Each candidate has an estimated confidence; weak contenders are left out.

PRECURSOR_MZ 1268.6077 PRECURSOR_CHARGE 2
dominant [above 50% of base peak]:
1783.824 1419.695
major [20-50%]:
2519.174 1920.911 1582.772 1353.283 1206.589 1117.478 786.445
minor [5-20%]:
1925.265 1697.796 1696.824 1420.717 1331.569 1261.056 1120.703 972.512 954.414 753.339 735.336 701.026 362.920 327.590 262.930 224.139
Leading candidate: SAINETHSNYGGVYAGEASRPEVK
How sure: highly likely
Mods: none
Mass error: +0.7 ppm
Explained intensity: 67%
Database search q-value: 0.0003
Source protein: Pyruvate decarboxylase (BJF96_g10023, A0A2J8D0J1)
Residues: 258-281
Species: Verticillium dahliae
Measured neutral mass: 2535.201 Da
Interpreted peaks: 1783.824 = y17, 1419.695 = y14, 1206.589 = y11, 1582.772 = y15, 1117.478 = b10, 786.445 = y7, 1920.911 = y18, 972.512 = y9, 1696.824 = y16, 735.336 = b7-H2O, 753.339 = b7, 954.414 = b9

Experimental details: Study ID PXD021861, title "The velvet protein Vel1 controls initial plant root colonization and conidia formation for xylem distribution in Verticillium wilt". Sample origin: Verticillium dahliae JR2. Digestion: trypsin. The mass spectrometer used for acquisition was Q Exactive HF. These are deconvoluted peaks, so an ion of higher charge, the precursor included, can appear at its 1+ m/z.